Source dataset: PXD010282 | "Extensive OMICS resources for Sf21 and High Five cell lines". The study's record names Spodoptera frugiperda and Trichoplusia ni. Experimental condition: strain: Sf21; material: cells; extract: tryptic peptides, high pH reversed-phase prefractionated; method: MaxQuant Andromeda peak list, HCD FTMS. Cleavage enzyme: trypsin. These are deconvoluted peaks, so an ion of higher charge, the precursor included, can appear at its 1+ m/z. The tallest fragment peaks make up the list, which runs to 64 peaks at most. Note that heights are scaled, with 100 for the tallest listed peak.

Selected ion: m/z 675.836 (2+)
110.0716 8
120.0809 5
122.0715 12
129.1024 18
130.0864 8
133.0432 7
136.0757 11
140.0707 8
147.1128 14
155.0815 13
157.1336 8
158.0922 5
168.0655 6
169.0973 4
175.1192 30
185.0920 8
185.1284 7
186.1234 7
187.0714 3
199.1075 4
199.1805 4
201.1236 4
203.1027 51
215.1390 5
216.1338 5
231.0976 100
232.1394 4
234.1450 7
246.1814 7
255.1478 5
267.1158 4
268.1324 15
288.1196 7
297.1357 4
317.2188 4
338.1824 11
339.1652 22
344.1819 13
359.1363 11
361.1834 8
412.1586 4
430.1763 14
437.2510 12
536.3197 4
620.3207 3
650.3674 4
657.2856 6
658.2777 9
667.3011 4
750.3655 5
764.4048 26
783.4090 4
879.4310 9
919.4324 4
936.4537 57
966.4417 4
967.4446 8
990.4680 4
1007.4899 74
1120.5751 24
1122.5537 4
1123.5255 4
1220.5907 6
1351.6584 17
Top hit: TEIAGDNNVVYR
P(correct): 99%
Monoisotopic mass: 1349.6575 Da
Cleavages seen: 10 of 11
Precursor neutral mass: 1349.657 Da
Stretches of unproven order: T1-E2
Labelled peaks: {"136.0757": "imm Y", "157.1336": "internal IA-CO", "158.0922": "y1-NH3", "175.1192": "y1", "185.1284": "internal IA", "203.1027": "a2", "231.0976": "b2", "338.1824": "y2", "344.1819": "b3", "437.2510": "y3", "536.3197": "y4", "650.3674": "y5", "764.4048": "y6", "879.4310": "y7", "919.4324": "y8-NH3", "936.4537": "y8", "990.4680": "y9-NH3", "1007.4899": "y9", "1120.5751": "y10"}